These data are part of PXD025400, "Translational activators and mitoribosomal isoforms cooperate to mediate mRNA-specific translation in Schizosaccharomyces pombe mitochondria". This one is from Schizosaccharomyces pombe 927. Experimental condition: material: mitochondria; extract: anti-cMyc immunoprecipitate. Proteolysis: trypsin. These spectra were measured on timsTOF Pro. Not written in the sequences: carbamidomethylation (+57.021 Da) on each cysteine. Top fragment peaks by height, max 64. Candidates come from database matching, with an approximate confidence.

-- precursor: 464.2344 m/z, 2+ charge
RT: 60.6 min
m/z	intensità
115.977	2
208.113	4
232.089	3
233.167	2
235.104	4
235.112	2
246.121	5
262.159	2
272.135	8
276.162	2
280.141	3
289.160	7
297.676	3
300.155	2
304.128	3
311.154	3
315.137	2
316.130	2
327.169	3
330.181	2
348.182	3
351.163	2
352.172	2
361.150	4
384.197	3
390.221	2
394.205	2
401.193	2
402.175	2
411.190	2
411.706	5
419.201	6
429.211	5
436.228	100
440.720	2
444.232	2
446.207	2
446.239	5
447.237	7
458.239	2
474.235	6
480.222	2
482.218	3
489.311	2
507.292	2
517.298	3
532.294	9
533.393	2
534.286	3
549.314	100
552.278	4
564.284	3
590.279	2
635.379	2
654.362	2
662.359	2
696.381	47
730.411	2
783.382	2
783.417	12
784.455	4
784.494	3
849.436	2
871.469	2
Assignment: GSSFLFGGR (0.99)
Calculated monoisotopic mass: 926.4610 Da; Matched intensity: 69%; Bonds covered: 5 of 8; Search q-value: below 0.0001; Source protein: Mitochondrial import inner membrane translocase subunit tim50 (tim50, O13636); Location: 362-370; Taxon: Schizosaccharomyces pombe; Measured neutral mass: 926.454 Da
Peak labels:
y3: 289.160
y4: 436.228
y5: 549.314
y6: 696.381
y7: 783.417
b3: 232.089
y3-NH3: 272.135
y4-NH3: 419.201
y5-NH3: 532.294
b4-H2O: 361.150
b5-H2O: 474.235
int(SF): 235.104